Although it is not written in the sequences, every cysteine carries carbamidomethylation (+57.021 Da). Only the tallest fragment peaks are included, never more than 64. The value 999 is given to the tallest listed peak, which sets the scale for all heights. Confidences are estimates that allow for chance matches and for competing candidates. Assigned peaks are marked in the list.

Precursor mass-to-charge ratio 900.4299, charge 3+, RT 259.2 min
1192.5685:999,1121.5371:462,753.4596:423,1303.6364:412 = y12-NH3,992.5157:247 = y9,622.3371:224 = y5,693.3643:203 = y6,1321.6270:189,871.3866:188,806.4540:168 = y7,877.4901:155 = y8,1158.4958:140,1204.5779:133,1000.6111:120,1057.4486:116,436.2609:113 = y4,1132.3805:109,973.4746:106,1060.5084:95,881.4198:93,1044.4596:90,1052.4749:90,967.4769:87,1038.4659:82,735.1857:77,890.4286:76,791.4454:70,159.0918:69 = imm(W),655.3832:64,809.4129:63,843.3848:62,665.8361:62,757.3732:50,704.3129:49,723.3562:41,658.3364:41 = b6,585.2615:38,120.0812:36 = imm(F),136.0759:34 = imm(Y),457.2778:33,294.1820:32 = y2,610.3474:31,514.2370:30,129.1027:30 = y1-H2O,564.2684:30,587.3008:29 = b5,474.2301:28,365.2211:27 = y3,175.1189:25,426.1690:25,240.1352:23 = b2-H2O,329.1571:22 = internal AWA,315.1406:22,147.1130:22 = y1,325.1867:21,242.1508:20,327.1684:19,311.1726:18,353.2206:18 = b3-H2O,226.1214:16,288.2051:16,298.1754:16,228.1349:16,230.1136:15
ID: EKLSEAYEGDAWQAEDALAWAAFK
Reliability: probable, 90%
Molecular formula: C123H175N29O40
Theoretical neutral mass: 2698.2551 Da
Precursor mass error: +4.7 ppm
Matched intensity: 30%
Source protein: methionine--tRNA ligase (BN1205_083160, B9QDZ9)
Protein positions: 129-152
Measured neutral mass: 2698.268 Da
Order not shown by the fragments: E1-E5, Y7-E15

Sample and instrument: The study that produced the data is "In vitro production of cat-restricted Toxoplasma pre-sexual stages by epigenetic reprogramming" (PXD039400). The study's record names Homo sapiens and Toxoplasma gondii RH. Conditions of this sample: strain: RH AP2XII-1 mAID / AP2XI-2 mAID; material: infected human foreskin fibroblast cells; genotype: AP2XII-1 and AP2XI-2 conditional double knockdown (auxin-inducible degron); treatment: indole-3-acetic acid (AP2 depletion); time: 48 h; medium: DMEM with 10% fetal bovine serum. Proteins were proteolysed with trypsin. Tandem mass spectra were obtained on Q Exactive HF.